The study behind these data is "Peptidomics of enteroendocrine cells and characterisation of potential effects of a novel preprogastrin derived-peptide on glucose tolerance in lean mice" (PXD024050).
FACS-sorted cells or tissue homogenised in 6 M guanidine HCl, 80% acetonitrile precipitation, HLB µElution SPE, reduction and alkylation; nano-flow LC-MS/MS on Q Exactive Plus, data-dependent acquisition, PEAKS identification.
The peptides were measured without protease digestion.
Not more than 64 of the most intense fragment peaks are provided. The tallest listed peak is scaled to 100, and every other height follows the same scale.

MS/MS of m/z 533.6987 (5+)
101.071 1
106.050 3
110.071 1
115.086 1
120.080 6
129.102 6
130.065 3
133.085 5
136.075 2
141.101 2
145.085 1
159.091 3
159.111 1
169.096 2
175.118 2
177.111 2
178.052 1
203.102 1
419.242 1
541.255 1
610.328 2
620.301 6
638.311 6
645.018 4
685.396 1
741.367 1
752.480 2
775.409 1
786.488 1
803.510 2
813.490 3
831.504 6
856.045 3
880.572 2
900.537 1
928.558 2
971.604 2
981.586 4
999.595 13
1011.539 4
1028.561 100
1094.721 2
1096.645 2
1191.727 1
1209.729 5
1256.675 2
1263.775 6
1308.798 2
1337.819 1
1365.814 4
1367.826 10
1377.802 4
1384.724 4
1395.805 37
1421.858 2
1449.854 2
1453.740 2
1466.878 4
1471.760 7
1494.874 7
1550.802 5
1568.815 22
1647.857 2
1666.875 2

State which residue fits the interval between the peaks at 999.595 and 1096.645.
Spacing 97.050 -> proline (P), residue mass 97.053.

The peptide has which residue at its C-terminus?
R (arginine).

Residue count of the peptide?
Number of residues: 23.

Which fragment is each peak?
| m/z | ion |
|---|---|
| 175.118 | y1 |
| 419.242 | y3 |
| 775.409 | y6 |
| 1028.561 | y8 |
| 1256.675 | y10 |
| 1384.724 | y11 |
| 1471.760 | y12 |
| 1568.815 | y13 |
| 645.018 | y17^3 |
| 129.102 | b2^2 |
| 831.504 | b7 |
| 928.558 | b8 |
| 999.595 | b9 |
| 1096.645 | b10 |
| 1011.539 | y8-NH3 |
| 1453.740 | y12-H2O |
| 1550.802 | y13-H2O |
| 1647.857 | y14-H2O |
| 813.490 | b7-H2O |
| 981.586 | b9-H2O |
| 803.510 | a7 |
| 971.604 | a9 |
| 141.101 | internal PA-CO |
| 169.096 | internal PA |
| 541.255 | internal PSQLD |
| 610.328 | internal PRQVE |
| 638.311 | internal PPSQLD |
| 741.367 | internal PRQVEM |
| 101.071 | imm(Q) |
| 120.080 | imm(F) |

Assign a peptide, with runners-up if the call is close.
KKIQFSVPAPPSQLDPRQVEMIR 99%

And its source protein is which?
Protein phosphatase 1 regulatory subunit 1B (Ppp1r1b, Q60829), residues 7 to 29.